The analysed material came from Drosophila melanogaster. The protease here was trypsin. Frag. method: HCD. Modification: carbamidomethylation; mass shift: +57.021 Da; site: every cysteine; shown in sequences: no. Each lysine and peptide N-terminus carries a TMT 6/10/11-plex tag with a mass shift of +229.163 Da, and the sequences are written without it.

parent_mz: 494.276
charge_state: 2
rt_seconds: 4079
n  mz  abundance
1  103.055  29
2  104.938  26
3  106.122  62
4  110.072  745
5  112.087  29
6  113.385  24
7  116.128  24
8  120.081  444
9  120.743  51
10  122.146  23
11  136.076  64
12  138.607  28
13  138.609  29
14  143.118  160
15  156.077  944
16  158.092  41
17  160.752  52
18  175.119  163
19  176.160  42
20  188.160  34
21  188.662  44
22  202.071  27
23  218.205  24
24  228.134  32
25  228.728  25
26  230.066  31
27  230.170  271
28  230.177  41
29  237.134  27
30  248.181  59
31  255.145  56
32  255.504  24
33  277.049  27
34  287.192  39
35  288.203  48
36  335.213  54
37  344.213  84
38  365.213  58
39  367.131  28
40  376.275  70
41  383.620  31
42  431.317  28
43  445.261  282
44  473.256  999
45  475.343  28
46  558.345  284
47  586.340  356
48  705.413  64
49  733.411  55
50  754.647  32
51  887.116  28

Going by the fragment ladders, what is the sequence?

The precursor m/z of 494.276 at charge 2+ translates to a neutral mass of 986.537 Da.

b-ion series, N-terminus onward, starting at 1.007 (a proton):
b1 287.192: +286.185 = G with the terminal +229.16
b2 344.213: +57.021 = G
b3 473.256: +129.043 = E
b4 586.340: +113.084 = L/I
b5 733.411: +147.071 = F
The whole peptide (MH+ - H2O) lies 236.12 above the last b ion, matching a gap that fits H + V (order open)

That gives GGELF<gap 236.12>; these steps do not settle the rest. L stands for leucine or isoleucine, which have the same mass.

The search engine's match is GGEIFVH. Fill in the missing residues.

The gap of 236.12 is VH, calculated 236.127.
Total: 986.539 Da calculated, 986.537 Da from the precursor.

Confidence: 95%
Assignments:
| m/z | ion |
|---|---|
| 156.077 | y1+ |
| 255.145 | y2+ |
| 287.192 | b1+ |
| 344.213 | b2+ |
| 473.256 | b3+ |
| 586.340 | b4+ |
| 733.411 | b5+ |
| 237.134 | y2-H2O+ |
| 445.261 | a3+ |
| 558.345 | a4+ |
| 705.413 | a5+ |
| 110.072 | immonium H |
| 120.081 | immonium F |
| 230.170 | whole tag |